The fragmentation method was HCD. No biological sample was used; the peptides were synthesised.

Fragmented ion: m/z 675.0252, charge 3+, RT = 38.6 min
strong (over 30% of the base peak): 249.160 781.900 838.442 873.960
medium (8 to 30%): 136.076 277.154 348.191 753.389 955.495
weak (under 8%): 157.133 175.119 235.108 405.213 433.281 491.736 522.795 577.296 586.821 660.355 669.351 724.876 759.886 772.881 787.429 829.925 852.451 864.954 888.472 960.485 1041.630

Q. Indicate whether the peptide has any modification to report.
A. No, there is none to report.

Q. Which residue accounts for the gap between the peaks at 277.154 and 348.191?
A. A gap of 71.037 fits alanine (A), residue mass 71.037.

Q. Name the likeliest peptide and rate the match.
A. LYAIGGEFQRTPISSVER [near certain, 99%]

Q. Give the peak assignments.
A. {"immonium Y": 136.076, "y1": 175.119, "internal YA": 235.108, "a2": 249.160, "b2": 277.154, "b3": 348.191, "internal YAIG": 405.213, "y9^2": 522.795, "y5": 577.296, "y10^2": 586.821, "y11^2": 660.355, "prec-NH3^3": 669.351, "y12^2": 724.876, "y13^2": 753.389, "y14^2": 781.900, "y7": 787.429, "y15-NH3^2": 829.925, "y15^2": 838.442, "y16-H2O^2": 864.954, "y16^2": 873.960, "y8": 888.472, "y17^2": 955.495}

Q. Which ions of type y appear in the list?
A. y1, y5, y7, y8, y9, y10, y11, y12, y13, y14, y15, y16 and y17.

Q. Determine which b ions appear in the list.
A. b2 and b3.

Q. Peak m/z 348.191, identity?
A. m/z 348.191 is b3: the first 3 residues (LYA), charge 1+.

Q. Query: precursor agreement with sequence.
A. +0.2 ppm, based on a calculated m/z of 675.0251.